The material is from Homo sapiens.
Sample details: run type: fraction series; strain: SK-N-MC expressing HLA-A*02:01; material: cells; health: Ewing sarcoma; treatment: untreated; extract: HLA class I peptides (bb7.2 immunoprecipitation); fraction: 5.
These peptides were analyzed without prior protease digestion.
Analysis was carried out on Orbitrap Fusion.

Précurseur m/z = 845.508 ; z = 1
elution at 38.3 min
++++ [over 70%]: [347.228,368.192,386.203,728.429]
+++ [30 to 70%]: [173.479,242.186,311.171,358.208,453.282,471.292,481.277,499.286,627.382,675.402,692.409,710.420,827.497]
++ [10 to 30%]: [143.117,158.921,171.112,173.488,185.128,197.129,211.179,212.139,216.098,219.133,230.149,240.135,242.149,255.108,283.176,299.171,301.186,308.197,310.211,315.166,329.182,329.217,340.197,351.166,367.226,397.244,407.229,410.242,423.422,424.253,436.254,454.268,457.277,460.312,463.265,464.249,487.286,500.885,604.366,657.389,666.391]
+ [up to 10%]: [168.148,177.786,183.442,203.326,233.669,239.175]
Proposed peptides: {"GIAGSLKTV": 0.99}
Modifications: none
Calculated monoisotopic mass: 844.5018 Da
Matched intensity: 59%
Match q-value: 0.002
Source protein: Protein Jumonji (JARID2, Q92833)
Order taken from the database: G1-I2
Explained peaks: a2 = 143.117, b2 = 171.112, int IA = 185.128, int KT-18 = 212.139, int AGS = 216.098, y2 = 219.133, int KT = 230.149, b3 = 242.149, int LK = 242.186, b4 = 299.171, int IAGS = 329.182, y3-18 = 329.217, y3 = 347.228, a5 = 358.208, b5-18 = 368.192, b5 = 386.203, y4 = 460.312, a6 = 471.292, b6-18 = 481.277, b6 = 499.286, y6 = 604.366, b7 = 627.382, y7-18 = 657.389, y7 = 675.402, b8-18 = 710.420, b8 = 728.429, p-18 = 827.497